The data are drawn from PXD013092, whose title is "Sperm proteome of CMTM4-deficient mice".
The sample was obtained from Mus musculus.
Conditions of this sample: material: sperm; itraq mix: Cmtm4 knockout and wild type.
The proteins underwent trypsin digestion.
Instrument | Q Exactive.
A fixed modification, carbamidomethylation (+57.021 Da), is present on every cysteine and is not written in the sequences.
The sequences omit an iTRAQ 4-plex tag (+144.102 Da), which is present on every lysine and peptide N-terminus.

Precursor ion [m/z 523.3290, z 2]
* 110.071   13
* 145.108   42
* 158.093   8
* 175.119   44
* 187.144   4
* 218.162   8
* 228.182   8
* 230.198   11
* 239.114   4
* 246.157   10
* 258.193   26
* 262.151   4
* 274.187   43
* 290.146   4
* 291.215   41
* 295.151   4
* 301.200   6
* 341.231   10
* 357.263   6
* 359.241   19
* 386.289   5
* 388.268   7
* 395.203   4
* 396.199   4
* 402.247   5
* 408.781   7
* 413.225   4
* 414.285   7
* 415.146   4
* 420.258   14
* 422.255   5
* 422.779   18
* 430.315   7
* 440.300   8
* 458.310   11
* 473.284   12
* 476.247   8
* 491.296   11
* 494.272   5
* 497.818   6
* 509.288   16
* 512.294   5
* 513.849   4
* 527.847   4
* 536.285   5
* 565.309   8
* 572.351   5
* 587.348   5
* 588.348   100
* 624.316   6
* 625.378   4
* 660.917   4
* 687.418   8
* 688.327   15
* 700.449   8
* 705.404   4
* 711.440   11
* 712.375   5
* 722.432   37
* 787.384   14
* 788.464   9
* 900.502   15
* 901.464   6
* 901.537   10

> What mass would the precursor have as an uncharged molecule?
1044.643 Da, i.e. (m/z − 1.00728) × 2.

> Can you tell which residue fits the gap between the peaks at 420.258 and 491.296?
For a gap of 71.038, the match is alanine (A), with residue mass 71.037.

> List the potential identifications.
LTVPAEK - very strong

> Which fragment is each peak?
145.108 (intact tag) | 230.198 (a1) | 258.193 (b1) | 274.187 (y1-NH3) | 291.215 (y1) | 341.231 (b2-H2O) | 359.241 (b2) | 402.247 (y2-H2O) | 420.258 (y2) | 430.315 (a3) | 440.300 (b3-H2O) | 458.310 (b3) | 473.284 (y3-H2O) | 491.296 (y3) | 588.348 (y4) | 687.418 (y5) | 788.464 (y6)

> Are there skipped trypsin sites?
It has none.

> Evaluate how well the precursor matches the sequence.
Expected m/z 523.3284; deviation +1.1 ppm.

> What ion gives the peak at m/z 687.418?
The signal at m/z 687.418 corresponds to y5, namely the last 5 residues (VPAEK), charge 1+.

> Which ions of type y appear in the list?
y1, y2, y3, y4, y5 and y6.